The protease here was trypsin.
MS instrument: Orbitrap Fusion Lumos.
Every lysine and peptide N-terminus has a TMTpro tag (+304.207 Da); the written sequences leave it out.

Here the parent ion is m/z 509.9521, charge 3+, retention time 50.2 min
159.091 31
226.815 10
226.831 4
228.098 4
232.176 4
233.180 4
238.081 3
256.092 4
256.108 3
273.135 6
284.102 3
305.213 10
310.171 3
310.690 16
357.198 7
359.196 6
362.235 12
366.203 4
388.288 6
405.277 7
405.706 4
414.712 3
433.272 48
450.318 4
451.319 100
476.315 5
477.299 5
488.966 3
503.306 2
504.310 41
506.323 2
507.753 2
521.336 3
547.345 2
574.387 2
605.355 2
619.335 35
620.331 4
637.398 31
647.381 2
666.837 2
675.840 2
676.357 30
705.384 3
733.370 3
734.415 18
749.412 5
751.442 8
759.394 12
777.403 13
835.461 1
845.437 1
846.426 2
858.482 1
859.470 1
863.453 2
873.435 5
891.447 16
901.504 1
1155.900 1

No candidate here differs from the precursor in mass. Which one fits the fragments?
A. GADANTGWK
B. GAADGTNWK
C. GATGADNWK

The answer is B. b and y ions matched to peaks: 7 for A, 10 for B and 7 for C.

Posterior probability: 0.99
Fragment matches: {"y1": 451.319, "b2": 433.272, "b3": 504.310, "b4": 619.335, "y2": 637.398, "imm W": 159.091, "b5": 676.357, "y3-NH3": 734.415, "y2-NH3²⁺": 310.690, "b7": 891.447, "b6": 777.403, "b6-H2O": 759.394, "b1": 362.235, "whole tag": 305.213, "y3": 751.442, "a2": 405.277, "a6": 749.412, "b7-H2O": 873.435, "a3": 476.315, "a7": 863.453, "y4-NH3": 835.461}